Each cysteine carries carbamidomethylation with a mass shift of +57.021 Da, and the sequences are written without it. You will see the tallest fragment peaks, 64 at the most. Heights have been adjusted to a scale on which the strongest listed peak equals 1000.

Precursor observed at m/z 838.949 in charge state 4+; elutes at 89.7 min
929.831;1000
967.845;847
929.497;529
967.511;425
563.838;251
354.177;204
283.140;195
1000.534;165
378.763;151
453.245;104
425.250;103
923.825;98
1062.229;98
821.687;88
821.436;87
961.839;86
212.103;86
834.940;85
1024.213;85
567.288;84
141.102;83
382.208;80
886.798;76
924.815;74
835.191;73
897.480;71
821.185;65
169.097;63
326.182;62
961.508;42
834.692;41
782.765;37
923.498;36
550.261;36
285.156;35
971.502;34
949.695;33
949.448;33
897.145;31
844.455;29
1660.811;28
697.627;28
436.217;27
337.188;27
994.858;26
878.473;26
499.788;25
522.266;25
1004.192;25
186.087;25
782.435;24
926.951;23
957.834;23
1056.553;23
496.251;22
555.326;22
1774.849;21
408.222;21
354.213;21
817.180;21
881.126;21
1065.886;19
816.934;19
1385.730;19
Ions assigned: [(141.102, "a2"), (169.097, "b2"), (186.087, "int. NA"), (212.103, "int. PN"), (283.140, "b3"), (285.156, "int. NAV"), (326.182, "a4"), (354.177, "b4"), (378.763, "y6(2+)"), (382.208, "int. PNAV"), (425.250, "a5"), (436.217, "b5-NH3"), (453.245, "b5"), (496.251, "int. PNAVN"), (550.261, "b6-NH3"), (555.326, "y10-NH3(2+)"), (563.838, "y10(2+)"), (567.288, "b6"), (782.435, "y21(3+)"), (782.765, "y21(3+) iso1"), (821.185, "y30(4+)"), (821.436, "y30(4+) iso1"), (821.687, "y30(4+) iso2"), (834.692, "precursor-NH3(4+)"), (834.940, "precursor-NH3(4+) iso1"), (835.191, "precursor-NH3(4+) iso2"), (844.455, "y22(3+)"), (897.145, "y24(3+)"), (897.480, "y24(3+) iso1"), (929.497, "y25(3+)"), (929.831, "y25(3+) iso1"), (967.511, "y26(3+)"), (967.845, "y26(3+) iso1"), (1000.534, "y27(3+)"), (1024.213, "y28(3+)"), (1062.229, "y29(3+)")]
Call: APNAVNPGTWSGMVRVVYTPEPGTDRRALIK, 0.90
Mods: none
Calculated mass: 3351.7510 Da
Intensity explained: 85%
Bond coverage: 11 of 30
Protein match: Enhancer of mRNA-decapping protein 4 isoform X1 (LOC113501101, A0A7E5WB31)
Position in protein: 86-116
Observed mass: 3351.767 Da
Order not fixed by the main ion series: G8-T9, S11-E21, P22-D25, R26-K31

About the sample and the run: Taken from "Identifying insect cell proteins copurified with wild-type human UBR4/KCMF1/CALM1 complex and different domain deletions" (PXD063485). In terms of species, the sample is from Trichoplusia ni. Conditions of this sample: strain: High Five cells; material: purified recombinant human UBR4/KCMF1/CALM1 complex with copurified insect proteins; extract: HisTrap affinity and size-exclusion purification. For digestion, trypsin was used. Spectra were acquired by HCD fragmentation; the instrument was Orbitrap Exploris 480.